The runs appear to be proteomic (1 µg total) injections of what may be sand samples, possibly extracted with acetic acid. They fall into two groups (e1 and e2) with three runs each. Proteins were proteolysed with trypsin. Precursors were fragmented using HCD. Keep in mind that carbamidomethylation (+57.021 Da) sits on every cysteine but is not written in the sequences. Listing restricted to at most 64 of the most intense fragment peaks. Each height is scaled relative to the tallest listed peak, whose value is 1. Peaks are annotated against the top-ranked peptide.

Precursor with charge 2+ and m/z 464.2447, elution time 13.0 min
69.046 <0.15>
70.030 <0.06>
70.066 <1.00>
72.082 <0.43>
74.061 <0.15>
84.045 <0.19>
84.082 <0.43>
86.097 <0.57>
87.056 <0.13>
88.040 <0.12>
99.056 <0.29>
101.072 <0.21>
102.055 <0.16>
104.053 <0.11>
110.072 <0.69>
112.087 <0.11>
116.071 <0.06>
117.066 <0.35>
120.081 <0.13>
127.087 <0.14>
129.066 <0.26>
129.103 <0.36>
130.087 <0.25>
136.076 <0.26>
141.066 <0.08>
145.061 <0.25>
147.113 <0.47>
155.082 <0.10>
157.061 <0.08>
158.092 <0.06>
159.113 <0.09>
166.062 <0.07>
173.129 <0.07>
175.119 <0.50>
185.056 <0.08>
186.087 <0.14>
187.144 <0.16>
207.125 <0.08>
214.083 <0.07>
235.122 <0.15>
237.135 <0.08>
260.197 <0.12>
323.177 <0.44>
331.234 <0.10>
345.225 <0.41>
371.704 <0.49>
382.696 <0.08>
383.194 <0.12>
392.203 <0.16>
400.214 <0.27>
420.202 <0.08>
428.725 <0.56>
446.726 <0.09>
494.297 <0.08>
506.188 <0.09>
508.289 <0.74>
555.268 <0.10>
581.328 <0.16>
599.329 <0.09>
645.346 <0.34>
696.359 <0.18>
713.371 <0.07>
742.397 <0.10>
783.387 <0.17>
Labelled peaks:
Imm-P	70.066
y4	508.289
Imm-H	110.072
Imm-L/I	86.097
y8²⁺	428.725
y1	175.119
y6²⁺	371.704
y5²⁺	323.177
y3	345.225
y5	645.346
y7²⁺	400.214
b2	129.066
Imm-Y	136.076
a2	101.072
a5	392.203
internal GP-CO	127.087
b3	186.087
Imm-R-NH3	112.087
internal GP	155.082
y6	742.397
b5	420.202
a3	158.092
Candidate sequences:
- AGGPHYGLR [confident]
PTMs: none | Theoretical neutral mass: 926.4722 Da | Explained intensity: 54% | Bonds covered: 7 of 8 | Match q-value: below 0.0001 | Measured neutral mass: 926.475 Da | Order not fixed by the main ion series: G7-L8